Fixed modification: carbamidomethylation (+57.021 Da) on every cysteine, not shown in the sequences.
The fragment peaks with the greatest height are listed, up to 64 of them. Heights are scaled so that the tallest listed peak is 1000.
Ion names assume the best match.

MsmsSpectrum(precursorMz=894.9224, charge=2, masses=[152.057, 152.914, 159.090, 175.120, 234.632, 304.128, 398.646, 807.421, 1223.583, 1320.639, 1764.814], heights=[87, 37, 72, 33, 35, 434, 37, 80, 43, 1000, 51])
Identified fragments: 175.120 [y1 +R]; 807.421 [y6]; 1223.583 [y9 +TWE]; 1320.639 [y10 +P]; 304.128 [b3-H2O]; 159.090 [immonium W]
Match: GTYFPTWEGLFWER 0.90
Modified residues: none
Calculated monoisotopic mass: 1787.8308 Da
Precursor mass error: -0.3 ppm
Bond coverage: 4 of 13
Protein: Pre-mRNA-splicing factor 8 homolog (prp-8, P34369)
Protein positions: 1485-1498
Organism: Caenorhabditis elegans
Order not shown by the fragments: G1-F4, T6-E8, G9-E13

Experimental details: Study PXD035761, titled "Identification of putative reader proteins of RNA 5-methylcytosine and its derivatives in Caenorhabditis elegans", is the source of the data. The material is from Caenorhabditis elegans. Recorded for this sample: material: whole worm lysate, RNA bait pulldown; time: gravid adult; medium: NGM plates with E. coli HB101. Protease used: trypsin. The instrument in this experiment was Q Exactive. Note that fragments of known charge are reported as if singly charged.